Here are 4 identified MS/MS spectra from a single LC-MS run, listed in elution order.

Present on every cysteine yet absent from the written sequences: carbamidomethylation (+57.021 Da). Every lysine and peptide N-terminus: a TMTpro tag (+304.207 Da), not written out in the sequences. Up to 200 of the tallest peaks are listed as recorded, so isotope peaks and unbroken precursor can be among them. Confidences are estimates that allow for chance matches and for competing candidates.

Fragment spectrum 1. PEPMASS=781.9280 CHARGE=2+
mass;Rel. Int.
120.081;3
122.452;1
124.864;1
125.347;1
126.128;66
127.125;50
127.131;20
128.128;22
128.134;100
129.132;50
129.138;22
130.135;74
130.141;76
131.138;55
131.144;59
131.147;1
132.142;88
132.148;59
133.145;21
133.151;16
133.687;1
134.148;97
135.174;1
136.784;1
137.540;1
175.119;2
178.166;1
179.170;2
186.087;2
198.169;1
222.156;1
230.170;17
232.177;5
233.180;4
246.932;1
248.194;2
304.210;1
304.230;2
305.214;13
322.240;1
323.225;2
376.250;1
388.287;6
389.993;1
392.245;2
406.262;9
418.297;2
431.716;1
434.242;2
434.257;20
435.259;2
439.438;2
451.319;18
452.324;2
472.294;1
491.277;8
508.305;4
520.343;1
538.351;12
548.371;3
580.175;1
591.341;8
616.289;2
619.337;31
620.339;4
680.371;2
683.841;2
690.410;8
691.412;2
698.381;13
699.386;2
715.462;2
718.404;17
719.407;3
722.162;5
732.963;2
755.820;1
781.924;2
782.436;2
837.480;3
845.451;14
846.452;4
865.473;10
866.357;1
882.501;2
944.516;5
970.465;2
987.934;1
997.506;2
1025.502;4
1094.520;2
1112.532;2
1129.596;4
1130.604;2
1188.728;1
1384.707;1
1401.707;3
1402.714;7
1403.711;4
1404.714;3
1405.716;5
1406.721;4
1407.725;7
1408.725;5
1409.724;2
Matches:
- EGQVFCSK	high
Peak identities: 451.319 -> y1 +K | 538.351 -> y2 +S | 698.381 -> y3 +C | 845.451 -> y4 +F | 944.516 -> y5 +V | 1129.596 -> y7 +GQ | 434.257 -> b1 +E | 491.277 -> b2 +G | 619.337 -> b3 +Q | 718.404 -> b4 +V | 865.473 -> b5 +F | 1025.502 -> b6 +C | 1112.532 -> b7 +S | 520.343 -> y2-H2O | 680.371 -> y3-H2O | 1094.520 -> b7-H2O | 406.262 -> a1 | 591.341 -> a3 | 690.410 -> a4 | 837.480 -> a5 | 997.506 -> a6 | 781.924 -> p++ | 186.087 -> int GQ | 120.081 -> imm(F) | 305.214 -> whole tag | 126.128 -> reporter | 127.125 -> reporter | 127.131 -> reporter | 128.128 -> reporter | 128.134 -> reporter | 129.132 -> reporter | 129.138 -> reporter | 130.135 -> reporter | 130.141 -> reporter | 131.138 -> reporter | 131.144 -> reporter | 131.147 -> reporter | 132.142 -> reporter | 132.148 -> reporter | 133.145 -> reporter | 133.151 -> reporter | 134.148 -> reporter | 435.259 -> b1 iso1 | 452.324 -> y1 iso1 | 620.339 -> b3 iso1 | 691.412 -> a4 iso1 | 699.386 -> y3 iso1 | 719.407 -> b4 iso1 | 846.452 -> y4 iso1 | 1130.604 -> y7 iso1

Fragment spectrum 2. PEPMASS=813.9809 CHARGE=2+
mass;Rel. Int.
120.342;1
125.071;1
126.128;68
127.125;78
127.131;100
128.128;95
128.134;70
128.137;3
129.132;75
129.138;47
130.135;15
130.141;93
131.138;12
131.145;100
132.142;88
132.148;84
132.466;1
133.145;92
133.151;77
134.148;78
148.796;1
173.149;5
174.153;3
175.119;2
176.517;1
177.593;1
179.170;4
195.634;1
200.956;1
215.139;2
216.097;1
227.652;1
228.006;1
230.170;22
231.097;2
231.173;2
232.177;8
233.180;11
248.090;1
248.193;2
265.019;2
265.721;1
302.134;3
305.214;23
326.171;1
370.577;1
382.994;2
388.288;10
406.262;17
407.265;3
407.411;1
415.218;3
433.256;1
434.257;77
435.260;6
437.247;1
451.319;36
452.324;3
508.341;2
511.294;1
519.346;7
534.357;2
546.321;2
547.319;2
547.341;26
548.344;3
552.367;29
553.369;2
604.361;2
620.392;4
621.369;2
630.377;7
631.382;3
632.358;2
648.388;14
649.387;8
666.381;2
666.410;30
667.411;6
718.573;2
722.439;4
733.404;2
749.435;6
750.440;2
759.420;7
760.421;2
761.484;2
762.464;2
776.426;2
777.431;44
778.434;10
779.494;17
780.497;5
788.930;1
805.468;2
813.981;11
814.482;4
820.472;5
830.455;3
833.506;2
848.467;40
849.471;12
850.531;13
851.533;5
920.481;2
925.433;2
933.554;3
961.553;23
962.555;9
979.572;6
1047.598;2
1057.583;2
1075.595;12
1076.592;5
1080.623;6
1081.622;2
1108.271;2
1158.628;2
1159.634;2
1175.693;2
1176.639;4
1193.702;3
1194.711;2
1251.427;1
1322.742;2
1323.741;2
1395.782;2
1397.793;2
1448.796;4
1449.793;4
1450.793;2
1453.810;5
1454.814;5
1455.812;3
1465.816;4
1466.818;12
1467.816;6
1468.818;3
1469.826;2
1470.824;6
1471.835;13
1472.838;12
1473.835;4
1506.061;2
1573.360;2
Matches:
- ELTEALNTK	high
Peak identities: 451.319 -> y1 +K | 552.367 -> y2 +T | 666.410 -> y3 +N | 779.494 -> y4 +L | 850.531 -> y5 +A | 979.572 -> y6 +E | 1080.623 -> y7 +T | 1193.702 -> y8 +L | 434.257 -> b1 +E | 547.341 -> b2 +L | 648.388 -> b3 +T | 777.431 -> b4 +E | 848.467 -> b5 +A | 961.553 -> b6 +L | 1075.595 -> b7 +N | 1176.639 -> b8 +T | 534.357 -> y2-H2O | 761.484 -> y4-H2O | 762.464 -> y4-NH3 | 833.506 -> y5-NH3 | 1175.693 -> y8-H2O | 630.377 -> b3-H2O | 759.420 -> b4-H2O | 830.455 -> b5-H2O | 1057.583 -> b7-H2O | 1158.628 -> b8-H2O | 406.262 -> a1 | 519.346 -> a2 | 620.392 -> a3 | 749.435 -> a4 | 820.472 -> a5 | 933.554 -> a6 | 1047.598 -> a7 | 805.468 -> p-NH3++ | 813.981 -> p++ | 215.139 -> int LT | 216.097 -> int NT | 231.097 -> int TE | 302.134 -> int TEA | 415.218 -> int LTEA | 305.214 -> whole tag | 126.128 -> reporter | 127.125 -> reporter | 127.131 -> reporter | 128.128 -> reporter | 128.134 -> reporter | 128.137 -> reporter | 129.132 -> reporter | 129.138 -> reporter | 130.135 -> reporter | 130.141 -> reporter | 131.138 -> reporter | 131.145 -> reporter | 132.142 -> reporter | 132.148 -> reporter | 133.145 -> reporter | 133.151 -> reporter | 134.148 -> reporter | 407.265 -> a1 iso1 | 435.260 -> b1 iso1 | 452.324 -> y1 iso1 | 548.344 -> b2 iso1 | 553.369 -> y2 iso1 | 631.382 -> b3-H2O iso1 | 649.387 -> b3 iso1 | 667.411 -> y3 iso1 | 750.440 -> a4 iso1 | 760.421 -> b4-H2O iso1 | 778.434 -> b4 iso1 | 780.497 -> y4 iso1 | 814.482 -> p++ iso1 | 849.471 -> b5 iso1 | 851.533 -> y5 iso1 | 962.555 -> b6 iso1 | 1076.592 -> b7 iso1 | 1081.622 -> y7 iso1 | 1159.634 -> b8-H2O iso1 | 1194.711 -> y8 iso1

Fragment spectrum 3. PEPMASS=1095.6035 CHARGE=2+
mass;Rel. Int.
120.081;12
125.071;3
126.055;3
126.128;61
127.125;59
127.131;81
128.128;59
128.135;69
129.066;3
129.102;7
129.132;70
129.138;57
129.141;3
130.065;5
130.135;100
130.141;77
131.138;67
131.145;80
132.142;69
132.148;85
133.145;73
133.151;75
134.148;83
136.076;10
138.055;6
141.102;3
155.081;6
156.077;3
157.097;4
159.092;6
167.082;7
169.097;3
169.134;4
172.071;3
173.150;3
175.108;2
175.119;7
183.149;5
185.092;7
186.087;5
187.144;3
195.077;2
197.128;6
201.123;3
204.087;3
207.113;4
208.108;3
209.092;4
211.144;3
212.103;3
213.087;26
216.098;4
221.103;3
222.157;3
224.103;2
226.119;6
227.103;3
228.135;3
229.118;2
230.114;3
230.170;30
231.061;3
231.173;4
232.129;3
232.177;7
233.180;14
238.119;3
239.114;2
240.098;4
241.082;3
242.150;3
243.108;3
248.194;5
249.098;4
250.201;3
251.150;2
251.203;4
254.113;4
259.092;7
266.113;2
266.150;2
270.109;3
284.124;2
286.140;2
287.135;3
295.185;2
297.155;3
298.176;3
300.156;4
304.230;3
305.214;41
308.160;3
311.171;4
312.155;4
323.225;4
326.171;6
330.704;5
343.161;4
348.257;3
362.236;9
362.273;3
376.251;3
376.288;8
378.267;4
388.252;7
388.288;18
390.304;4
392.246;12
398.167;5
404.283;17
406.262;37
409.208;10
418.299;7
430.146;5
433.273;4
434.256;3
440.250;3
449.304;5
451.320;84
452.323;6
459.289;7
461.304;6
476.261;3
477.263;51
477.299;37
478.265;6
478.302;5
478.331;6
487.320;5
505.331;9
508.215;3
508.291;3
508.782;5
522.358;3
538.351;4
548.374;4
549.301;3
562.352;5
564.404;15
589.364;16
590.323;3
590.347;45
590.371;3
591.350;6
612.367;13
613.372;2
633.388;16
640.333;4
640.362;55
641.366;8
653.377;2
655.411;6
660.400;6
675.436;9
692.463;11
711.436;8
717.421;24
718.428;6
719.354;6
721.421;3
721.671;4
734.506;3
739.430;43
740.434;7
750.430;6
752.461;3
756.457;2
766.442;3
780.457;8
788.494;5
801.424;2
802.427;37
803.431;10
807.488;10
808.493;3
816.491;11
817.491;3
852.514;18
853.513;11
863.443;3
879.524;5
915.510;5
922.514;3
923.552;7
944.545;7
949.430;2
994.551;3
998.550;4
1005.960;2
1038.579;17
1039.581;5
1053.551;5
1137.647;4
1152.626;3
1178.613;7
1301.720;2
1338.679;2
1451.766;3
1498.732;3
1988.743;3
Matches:
- TAYVLADVMDDQLK	high
Peak identities: 451.320 -> y1 +K | 564.404 -> y2 +L | 692.463 -> y3 +Q | 807.488 -> y4 +D | 922.514 -> y5 +D | 1053.551 -> y6 +M | 1152.626 -> y7 +V | 1338.679 -> y9 +AD | 1451.766 -> y10 +L | 406.262 -> b1 +T | 477.299 -> b2 +A | 640.362 -> b3 +Y | 739.430 -> b4 +V | 852.514 -> b5 +L | 923.552 -> b6 +A | 1038.579 -> b7 +D | 1137.647 -> b8 +V | 1498.732 -> b11 +MDD | 675.436 -> y3-NH3 | 459.289 -> b2-H2O | 721.421 -> b4-H2O | 378.267 -> a1 | 449.304 -> a2 | 612.367 -> a3 | 711.436 -> a4 | 286.140 -> int ADV | 300.156 -> int LAD | 136.076 -> imm(Y) | 305.214 -> whole tag | 126.128 -> reporter | 127.125 -> reporter | 127.131 -> reporter | 128.128 -> reporter | 128.135 -> reporter | 129.132 -> reporter | 129.138 -> reporter | 129.141 -> reporter | 130.135 -> reporter | 130.141 -> reporter | 131.138 -> reporter | 131.145 -> reporter | 132.142 -> reporter | 132.148 -> reporter | 133.145 -> reporter | 133.151 -> reporter | 134.148 -> reporter | 452.323 -> y1 iso1 | 478.302 -> b2 iso1 | 613.372 -> a3 iso1 | 641.366 -> b3 iso1 | 740.434 -> b4 iso1 | 808.493 -> y4 iso1 | 853.513 -> b5 iso1 | 1039.581 -> b7 iso1

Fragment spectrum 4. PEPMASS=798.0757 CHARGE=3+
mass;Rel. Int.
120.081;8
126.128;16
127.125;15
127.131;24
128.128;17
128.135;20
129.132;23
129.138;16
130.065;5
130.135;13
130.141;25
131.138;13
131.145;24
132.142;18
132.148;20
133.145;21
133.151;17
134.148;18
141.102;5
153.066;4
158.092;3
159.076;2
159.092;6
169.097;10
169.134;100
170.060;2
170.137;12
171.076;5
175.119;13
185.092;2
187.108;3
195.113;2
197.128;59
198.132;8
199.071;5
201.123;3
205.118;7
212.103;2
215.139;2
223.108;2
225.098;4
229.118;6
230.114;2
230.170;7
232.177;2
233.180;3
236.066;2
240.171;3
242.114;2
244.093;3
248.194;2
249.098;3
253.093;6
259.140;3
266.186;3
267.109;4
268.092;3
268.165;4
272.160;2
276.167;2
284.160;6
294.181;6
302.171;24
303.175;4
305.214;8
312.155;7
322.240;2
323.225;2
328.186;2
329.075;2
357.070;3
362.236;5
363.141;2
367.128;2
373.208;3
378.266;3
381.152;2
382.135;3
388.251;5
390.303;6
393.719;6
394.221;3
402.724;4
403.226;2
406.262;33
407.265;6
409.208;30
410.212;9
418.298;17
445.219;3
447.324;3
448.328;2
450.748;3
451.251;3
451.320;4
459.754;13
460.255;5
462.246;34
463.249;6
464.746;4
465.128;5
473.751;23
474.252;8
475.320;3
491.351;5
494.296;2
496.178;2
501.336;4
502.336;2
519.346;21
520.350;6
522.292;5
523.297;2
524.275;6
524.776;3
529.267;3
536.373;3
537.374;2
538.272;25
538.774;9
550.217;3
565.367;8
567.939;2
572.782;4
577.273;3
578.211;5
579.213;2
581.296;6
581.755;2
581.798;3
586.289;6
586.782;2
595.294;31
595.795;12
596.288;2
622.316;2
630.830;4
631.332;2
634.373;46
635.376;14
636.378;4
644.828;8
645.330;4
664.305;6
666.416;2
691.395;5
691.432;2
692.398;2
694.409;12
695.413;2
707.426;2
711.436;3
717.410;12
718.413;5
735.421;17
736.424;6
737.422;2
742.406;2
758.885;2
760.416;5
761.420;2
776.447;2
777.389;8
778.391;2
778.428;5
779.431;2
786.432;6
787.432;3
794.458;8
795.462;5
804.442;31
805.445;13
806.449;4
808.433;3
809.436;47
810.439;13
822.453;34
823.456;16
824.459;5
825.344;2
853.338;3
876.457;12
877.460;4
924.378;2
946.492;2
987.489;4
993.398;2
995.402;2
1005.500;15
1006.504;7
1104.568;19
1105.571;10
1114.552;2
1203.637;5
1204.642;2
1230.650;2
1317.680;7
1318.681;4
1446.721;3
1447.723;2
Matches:
- IFEDHENVVEVLSDWTR	high
Peak identities: 175.119 -> y1 +R | 276.167 -> y2 +T | 462.246 -> y3 +W | 577.273 -> y4 +D | 664.305 -> y5 +S | 777.389 -> y6 +L | 876.457 -> y7 +V | 1005.500 -> y8 +E | 1104.568 -> y9 +V | 1203.637 -> y10 +V | 1317.680 -> y11 +N | 1446.721 -> y12 +E | 418.298 -> b1 +I | 565.367 -> b2 +F | 694.409 -> b3 +E | 809.436 -> b4 +D | 946.492 -> b5 +H | 473.751 -> b5++ | 538.272 -> b6++ +E | 595.294 -> b7++ +N | 644.828 -> b8++ +V | 758.885 -> b10++ +VE | 158.092 -> y1-NH3 | 259.140 -> y2-NH3 | 445.219 -> y3-NH3 | 987.489 -> y8-H2O | 464.746 -> b5-H2O++ | 529.267 -> b6-H2O++ | 586.289 -> b7-H2O++ | 586.782 -> b7-NH3++ | 390.303 -> a1 | 666.416 -> a3 | 328.186 -> int VVE | 363.141 -> int HEN-H2O | 381.152 -> int HEN | 382.135 -> int EDH | 496.178 -> int DHEN | 120.081 -> imm(F) | 159.092 -> imm(W) | 305.214 -> whole tag | 126.128 -> reporter | 127.125 -> reporter | 127.131 -> reporter | 128.128 -> reporter | 128.135 -> reporter | 129.132 -> reporter | 129.138 -> reporter | 130.135 -> reporter | 130.141 -> reporter | 131.138 -> reporter | 131.145 -> reporter | 132.142 -> reporter | 132.148 -> reporter | 133.145 -> reporter | 133.151 -> reporter | 134.148 -> reporter | 463.249 -> y3 iso1 | 474.252 -> b5++ iso1 | 538.774 -> b6++ iso1 | 595.795 -> b7++ iso1 | 645.330 -> b8++ iso1 | 695.413 -> b3 iso1 | 778.391 -> y6 iso1 | 810.439 -> b4 iso1 | 877.460 -> y7 iso1 | 1006.504 -> y8 iso1 | 1105.571 -> y9 iso1 | 1204.642 -> y10 iso1 | 1318.681 -> y11 iso1 | 1447.723 -> y12 iso1

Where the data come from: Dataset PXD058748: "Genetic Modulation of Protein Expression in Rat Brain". The sample under study is from Rattus norvegicus. Brain proteomes of two parental rat strains and 29 HXB/BXH recombinant inbred strains were profiled by TMT-based proteomics to map genetic regulation of protein expression. Runs are fractions of pooled TMT-labelled samples, so individual strains are mixed within each run. Sample details: material: whole brain. Digested with trypsin. Instrument used: Orbitrap Fusion. Fragmentation used: HCD.